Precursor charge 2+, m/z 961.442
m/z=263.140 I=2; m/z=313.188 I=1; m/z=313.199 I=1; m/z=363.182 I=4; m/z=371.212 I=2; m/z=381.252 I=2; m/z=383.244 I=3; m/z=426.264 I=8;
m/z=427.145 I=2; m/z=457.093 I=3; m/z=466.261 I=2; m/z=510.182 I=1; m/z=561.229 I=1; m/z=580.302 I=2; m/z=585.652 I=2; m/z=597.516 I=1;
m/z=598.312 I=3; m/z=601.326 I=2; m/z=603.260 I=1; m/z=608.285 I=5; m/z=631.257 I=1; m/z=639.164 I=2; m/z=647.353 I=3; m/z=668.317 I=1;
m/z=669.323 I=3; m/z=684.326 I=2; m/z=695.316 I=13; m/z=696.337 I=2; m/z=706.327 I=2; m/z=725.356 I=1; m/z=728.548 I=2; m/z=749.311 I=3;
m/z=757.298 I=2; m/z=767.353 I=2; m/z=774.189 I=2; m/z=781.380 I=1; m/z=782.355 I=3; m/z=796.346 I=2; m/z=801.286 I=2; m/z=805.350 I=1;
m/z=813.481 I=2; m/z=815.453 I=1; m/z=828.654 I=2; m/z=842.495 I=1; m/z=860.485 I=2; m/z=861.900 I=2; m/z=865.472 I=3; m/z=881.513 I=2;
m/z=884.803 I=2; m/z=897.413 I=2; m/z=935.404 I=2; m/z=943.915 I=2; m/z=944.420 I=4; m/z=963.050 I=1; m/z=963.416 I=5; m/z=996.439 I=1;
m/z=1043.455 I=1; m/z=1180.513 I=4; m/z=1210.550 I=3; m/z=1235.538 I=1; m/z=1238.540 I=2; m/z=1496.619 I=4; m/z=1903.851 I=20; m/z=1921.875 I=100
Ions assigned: 363.182: y3 +TDK, 608.285: y6 +SGT, 695.316: y7 +S, 1180.513: y11, 1496.619: y15, 805.350: y16^2 +L, 861.900: y17^2 +L, 897.413: y18^2 +A, 313.188: b3 +QAL, 426.264: b4 +L, 598.312: b6 +GD, 796.346: y16-18^2, 466.261: b5-17, 580.302: b6-18, 668.317: b7-17, 725.356: b8-17, 781.380: b9-18, 782.355: b9-17, 1210.550: b12-17, 1921.875: prec
Call: QALLGDSGGQNWSSGTTDK
Match confidence: confident
Mods: none
Elemental formula: C79H124N24O32
Share of listed intensity explained: 61%
Cleavages seen: 9 of 18
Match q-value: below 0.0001
Neutral mass: 1920.869 Da
Residues the ladder does not order: G5-D6, S7-G8, G9-W12, S14-T16, T17-K19

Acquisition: Material from Bos taurus was analysed. Recorded for this sample: material: pool of 4 embryos; time: 4-6 cell stage. The digestion used trypsin. The data come from timsTOF.